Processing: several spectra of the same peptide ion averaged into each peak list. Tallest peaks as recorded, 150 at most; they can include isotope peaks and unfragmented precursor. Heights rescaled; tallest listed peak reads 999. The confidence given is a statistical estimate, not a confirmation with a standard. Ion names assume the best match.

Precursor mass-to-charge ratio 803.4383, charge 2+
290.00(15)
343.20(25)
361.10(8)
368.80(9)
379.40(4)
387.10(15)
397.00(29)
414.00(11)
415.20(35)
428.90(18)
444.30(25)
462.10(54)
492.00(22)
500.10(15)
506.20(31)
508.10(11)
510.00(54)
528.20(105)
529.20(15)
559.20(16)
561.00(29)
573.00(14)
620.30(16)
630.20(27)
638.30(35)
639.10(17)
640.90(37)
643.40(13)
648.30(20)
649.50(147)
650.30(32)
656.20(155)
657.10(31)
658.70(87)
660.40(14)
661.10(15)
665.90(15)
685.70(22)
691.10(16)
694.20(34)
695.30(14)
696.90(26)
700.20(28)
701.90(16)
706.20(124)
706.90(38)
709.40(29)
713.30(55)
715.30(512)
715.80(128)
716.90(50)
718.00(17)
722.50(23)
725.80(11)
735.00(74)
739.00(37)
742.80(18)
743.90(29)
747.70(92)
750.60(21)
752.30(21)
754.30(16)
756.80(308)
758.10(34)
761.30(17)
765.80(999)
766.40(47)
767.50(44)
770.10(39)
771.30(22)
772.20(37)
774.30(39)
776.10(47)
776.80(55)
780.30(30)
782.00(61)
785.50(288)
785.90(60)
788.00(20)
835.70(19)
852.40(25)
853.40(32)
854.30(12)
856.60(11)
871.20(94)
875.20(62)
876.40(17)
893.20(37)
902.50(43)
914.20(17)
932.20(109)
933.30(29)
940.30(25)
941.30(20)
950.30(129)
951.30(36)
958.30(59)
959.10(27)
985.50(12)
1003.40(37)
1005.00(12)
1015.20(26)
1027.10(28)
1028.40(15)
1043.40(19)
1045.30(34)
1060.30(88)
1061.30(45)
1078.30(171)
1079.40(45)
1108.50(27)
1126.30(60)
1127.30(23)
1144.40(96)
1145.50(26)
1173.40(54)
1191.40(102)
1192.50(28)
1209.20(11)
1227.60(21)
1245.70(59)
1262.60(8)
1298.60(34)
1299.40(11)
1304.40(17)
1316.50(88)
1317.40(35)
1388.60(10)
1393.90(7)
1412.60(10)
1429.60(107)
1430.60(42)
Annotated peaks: y(5) at 462.10; y(10) at 893.20; y(11) at 950.30; y(12) at 1078.30; y(13) at 1191.40; b(4) at 415.20; b(5) at 528.20; b(6) at 656.20; b(7) at 713.30; b(9) at 871.20; b(10) at 958.30; b(11) at 1045.30; b(12) at 1144.40; b(14) at 1316.50; b(15) at 1429.60; y(7)-H2O at 630.20; y(10)-H2O at 875.20; y(11)-H2O at 932.20; y(12)-H2O at 1060.30; y(13)-H2O at 1173.40; b(4)-H2O at 397.00; b(8)-H2O at 752.30; b(10)-H2O at 940.30; b(14)-H2O at 1298.60; b(5) 13C at 529.20; b(6) 13C at 657.10; y(11)-H2O 13C at 933.30; y(11) 13C at 951.30; y(12) 13C at 1079.40; b(12) 13C at 1145.50; y(13) 13C at 1192.50; b(14) 13C at 1317.40; b(15) 13C at 1430.60
Proposed peptides:
1) VTTIIQGGTSSVTALTG, 0.99
PTMs: none | Theoretical neutral mass: 1604.8621 Da | Explained intensity: 29% | Cleavages seen: 10 of 16 | From protein: Isocitrate lyase (aceA, P0A9G6) | Protein's organism: Escherichia coli | Stretches of unproven order: V1-I4, G8-T9, T13-A14, T16-G17

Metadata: The sample was taken from Escherichia coli. For these spectra the fragmentation method was CID. Fragments were measured at unit resolution, so match them within 0.5 m/z.